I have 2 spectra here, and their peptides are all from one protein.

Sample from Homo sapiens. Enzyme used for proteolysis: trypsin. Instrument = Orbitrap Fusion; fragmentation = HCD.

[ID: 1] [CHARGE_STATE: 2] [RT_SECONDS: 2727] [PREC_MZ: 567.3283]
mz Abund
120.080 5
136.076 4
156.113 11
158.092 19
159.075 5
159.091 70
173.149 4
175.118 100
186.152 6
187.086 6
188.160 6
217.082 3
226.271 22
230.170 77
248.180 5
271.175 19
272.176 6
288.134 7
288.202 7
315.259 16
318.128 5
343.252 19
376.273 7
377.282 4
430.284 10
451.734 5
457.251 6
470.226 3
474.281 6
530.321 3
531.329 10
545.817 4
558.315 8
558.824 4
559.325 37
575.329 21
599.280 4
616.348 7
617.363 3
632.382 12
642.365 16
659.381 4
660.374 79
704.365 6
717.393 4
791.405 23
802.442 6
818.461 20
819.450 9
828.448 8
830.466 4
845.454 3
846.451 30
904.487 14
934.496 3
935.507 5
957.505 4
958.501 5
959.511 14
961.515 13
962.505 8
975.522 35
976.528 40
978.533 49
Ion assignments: 175.12 is y1, 288.20 is y2, 474.28 is y3, 575.33 is y4, 704.37 is y5, 791.41 is y6, 343.25 is b1, 430.28 is b2, 559.33 is b3, 660.37 is b4, 846.45 is b5, 158.09 is y1-NH3, 271.18 is y2-NH3, 457.25 is y3-NH3, 642.37 is b4-H2O, 828.45 is b5-H2O, 315.26 is a1, 531.33 is a3, 632.38 is a4, 818.46 is a5, 558.32 is prec-H2O^2+, 217.08 is SE internal, 288.13 is TW internal, 318.13 is SET internal, 159.09 is immonium W, 230.17 is cleaved tag
Putative IDs:
- (tmt)-LSETWLR (0.99)

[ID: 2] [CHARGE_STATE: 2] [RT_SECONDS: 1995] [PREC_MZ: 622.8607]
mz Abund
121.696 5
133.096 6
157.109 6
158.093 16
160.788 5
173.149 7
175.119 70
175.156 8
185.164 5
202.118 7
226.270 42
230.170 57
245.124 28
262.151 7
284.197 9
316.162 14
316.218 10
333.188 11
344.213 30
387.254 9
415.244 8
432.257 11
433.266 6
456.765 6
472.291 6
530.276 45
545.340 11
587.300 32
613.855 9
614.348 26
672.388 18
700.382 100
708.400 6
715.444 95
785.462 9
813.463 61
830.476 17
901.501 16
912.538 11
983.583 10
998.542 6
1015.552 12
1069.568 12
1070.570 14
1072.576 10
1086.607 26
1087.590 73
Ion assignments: 175.12 is y1, 262.15 is y2, 333.19 is y3, 432.26 is y4, 545.34 is y5, 715.44 is y7, 830.48 is y8, 901.50 is y9, 344.21 is b1, 415.24 is b2, 530.28 is b3, 587.30 is b4, 700.38 is b5, 813.46 is b6, 912.54 is b7, 983.58 is b8, 157.11 is y1-H2O, 158.09 is y1-NH3, 245.12 is y2-NH3, 316.16 is y3-NH3, 316.22 is a1, 387.25 is a2, 672.39 is a5, 613.86 is prec-H2O^2+, 614.35 is prec-NH3^2+, 284.20 is GLI internal, 230.17 is cleaved tag
Putative IDs:
- (tmt)-NADGLIVASR (0.99)

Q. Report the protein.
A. tRNA (adenine(58)-N(1))-methyltransferase non-catalytic subunit TRM6 (TRMT6, Q9UJA5).

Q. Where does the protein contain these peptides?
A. NADGLIVASR (368-377), LSETWLR (425-431).

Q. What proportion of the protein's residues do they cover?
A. The sequence coverage is 17 of 497 residues, equal to 3%.